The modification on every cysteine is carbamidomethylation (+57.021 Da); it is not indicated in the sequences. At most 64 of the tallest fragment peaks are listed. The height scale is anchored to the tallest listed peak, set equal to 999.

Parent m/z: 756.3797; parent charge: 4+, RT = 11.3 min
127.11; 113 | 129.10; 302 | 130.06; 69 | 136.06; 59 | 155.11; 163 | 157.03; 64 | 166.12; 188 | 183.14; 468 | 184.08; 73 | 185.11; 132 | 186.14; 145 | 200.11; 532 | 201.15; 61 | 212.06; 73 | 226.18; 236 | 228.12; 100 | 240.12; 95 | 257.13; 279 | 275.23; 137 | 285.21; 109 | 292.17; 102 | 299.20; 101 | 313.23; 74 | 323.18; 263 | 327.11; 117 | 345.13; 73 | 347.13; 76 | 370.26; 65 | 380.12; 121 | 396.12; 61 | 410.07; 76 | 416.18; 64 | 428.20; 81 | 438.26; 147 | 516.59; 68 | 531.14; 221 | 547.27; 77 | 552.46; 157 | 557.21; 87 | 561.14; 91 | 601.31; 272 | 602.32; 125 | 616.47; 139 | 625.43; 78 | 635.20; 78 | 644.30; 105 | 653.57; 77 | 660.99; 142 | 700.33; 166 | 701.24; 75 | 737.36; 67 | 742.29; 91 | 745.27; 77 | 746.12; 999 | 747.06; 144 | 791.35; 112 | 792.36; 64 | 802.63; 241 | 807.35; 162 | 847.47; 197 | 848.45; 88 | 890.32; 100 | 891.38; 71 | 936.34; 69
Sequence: AQGPPKPNTDEGGAVLPSCADLFVYYKK
Conf.: confident, 99%
Error: -0.3 ppm
Intensity explained: 48%
Backbone bonds with an ion: 11 of 27
Precursor neutral mass: 3021.490 Da
Stretches of unproven order: A1-Q2, P4-G13, P17-L22
Peak labels: 129.10 = y_1-H2O; 136.06 = immonium Y; 183.14 = b_2-NH3; 200.11 = b_2; 240.12 = b_3-NH3; 257.13 = b_3; 275.23 = y_2; 438.26 = y_3; 601.31 = y_4; 602.32 = y_4 isotope; 625.43 = b_13++; 660.99 = b_14++; 700.33 = y_5; 701.24 = y_5 isotope; 746.12 = y_12++; 802.63 = y_13++; 847.47 = y_6; 848.45 = y_6 isotope

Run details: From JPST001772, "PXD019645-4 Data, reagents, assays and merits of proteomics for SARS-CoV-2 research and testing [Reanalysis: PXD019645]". Proteolytic enzyme: trypsin. Instrument | Orbitrap Fusion Lumos. Fragment tolerance: 0.5 m/z.